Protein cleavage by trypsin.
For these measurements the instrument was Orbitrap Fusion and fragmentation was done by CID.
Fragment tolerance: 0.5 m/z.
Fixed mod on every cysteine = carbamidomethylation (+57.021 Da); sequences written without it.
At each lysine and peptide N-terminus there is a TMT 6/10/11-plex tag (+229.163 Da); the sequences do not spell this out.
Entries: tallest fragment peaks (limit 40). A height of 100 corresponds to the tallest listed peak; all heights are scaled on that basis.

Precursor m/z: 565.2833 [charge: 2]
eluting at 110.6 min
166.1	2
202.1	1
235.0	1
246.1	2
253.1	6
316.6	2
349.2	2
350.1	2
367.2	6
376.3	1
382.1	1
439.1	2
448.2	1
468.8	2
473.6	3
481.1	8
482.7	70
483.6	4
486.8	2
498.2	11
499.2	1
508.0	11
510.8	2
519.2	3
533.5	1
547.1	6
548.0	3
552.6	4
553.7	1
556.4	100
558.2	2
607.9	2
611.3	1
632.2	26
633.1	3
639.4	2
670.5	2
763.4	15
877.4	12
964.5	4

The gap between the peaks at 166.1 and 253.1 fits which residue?
The gap comes to 87.0. The residue that fits is serine (S), residue mass 87.0.

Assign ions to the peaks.
556.4  prec-H2O++
632.2  b4
763.4  b5
877.4  b6
498.2  y4
481.1  y4-NH3
253.1  y2
367.2  y3
964.5  b7
633.1  b4 isotope
519.2  b3
349.2  y3-H2O
166.1  y1
499.2  y4 isotope

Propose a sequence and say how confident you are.
AM[Oxidation]AIMNSF [99%]

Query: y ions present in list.
y1, y2, y3 and y4.